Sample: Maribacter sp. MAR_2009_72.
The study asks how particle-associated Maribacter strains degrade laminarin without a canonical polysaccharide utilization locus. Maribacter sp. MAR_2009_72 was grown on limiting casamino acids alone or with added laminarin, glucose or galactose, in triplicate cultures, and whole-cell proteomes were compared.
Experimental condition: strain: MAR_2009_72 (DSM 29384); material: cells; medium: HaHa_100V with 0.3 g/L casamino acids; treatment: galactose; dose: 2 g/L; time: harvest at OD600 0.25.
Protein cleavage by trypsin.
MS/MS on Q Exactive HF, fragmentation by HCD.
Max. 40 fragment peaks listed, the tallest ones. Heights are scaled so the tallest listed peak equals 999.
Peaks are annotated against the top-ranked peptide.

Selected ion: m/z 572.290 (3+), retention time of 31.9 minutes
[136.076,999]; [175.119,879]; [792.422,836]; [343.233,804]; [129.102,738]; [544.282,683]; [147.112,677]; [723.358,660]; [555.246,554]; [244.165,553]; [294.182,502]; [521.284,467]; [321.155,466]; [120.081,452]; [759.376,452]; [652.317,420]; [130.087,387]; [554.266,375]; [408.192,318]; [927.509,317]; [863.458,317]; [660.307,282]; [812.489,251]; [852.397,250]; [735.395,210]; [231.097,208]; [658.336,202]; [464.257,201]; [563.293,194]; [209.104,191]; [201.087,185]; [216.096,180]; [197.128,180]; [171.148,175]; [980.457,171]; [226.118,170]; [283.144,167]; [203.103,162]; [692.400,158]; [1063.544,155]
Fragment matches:
- y1, 147.112
- y3, 343.233
- y6, 735.395
- y7, 792.422
- y8, 863.458
- y10, 1063.544
- b2, 209.104
- b4, 408.192
- b5, 521.284
- b6, 652.317
- b7, 723.358
- b8, 852.397
- b10, 980.457
- y1-H2O, 129.102
- y1-NH3, 130.087
- internal PV, 197.128
- internal AE, 201.087
- internal QP, 226.118
- immonium Y, 136.076
Candidates: {"AHAQLMAEAGYTQPVK": "firm, 99%"}
PTMs: none
Formula: C75H119N21O23S
Bond coverage: 10 of 15
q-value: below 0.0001
Residues whose order the peaks leave open: A1-H2, A3-Q4, Y11-Q13, P14-V15